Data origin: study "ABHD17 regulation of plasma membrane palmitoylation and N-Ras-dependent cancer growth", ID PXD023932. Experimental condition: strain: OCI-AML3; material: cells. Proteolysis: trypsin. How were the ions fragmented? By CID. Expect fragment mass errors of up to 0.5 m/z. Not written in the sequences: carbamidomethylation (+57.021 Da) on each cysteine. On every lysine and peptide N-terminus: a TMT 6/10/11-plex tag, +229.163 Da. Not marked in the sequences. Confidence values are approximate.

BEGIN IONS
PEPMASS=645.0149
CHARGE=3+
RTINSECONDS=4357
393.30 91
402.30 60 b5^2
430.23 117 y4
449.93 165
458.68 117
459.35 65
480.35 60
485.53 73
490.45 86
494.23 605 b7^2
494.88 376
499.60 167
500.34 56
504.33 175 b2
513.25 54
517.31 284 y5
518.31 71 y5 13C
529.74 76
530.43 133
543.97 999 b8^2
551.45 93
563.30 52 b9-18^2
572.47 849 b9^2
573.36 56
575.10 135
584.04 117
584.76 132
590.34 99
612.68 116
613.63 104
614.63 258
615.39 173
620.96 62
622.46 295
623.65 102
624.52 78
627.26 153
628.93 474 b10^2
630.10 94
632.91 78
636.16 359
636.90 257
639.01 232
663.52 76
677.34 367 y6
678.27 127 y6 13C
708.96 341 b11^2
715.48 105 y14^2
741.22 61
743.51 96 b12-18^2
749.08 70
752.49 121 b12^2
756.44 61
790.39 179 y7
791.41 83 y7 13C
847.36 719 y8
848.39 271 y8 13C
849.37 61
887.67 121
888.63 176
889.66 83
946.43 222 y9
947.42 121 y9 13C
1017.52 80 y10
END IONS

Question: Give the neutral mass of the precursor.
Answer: The expression (m/z − 1.00728) × 3 evaluates to 1932.023 Da.

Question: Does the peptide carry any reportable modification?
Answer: Nope.

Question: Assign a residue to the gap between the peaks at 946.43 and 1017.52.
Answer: Gap: 71.09 | Match: alanine (A) | Residue mass: 71.04

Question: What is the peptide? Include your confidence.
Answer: HHPTTLAVGICSPASR, 99%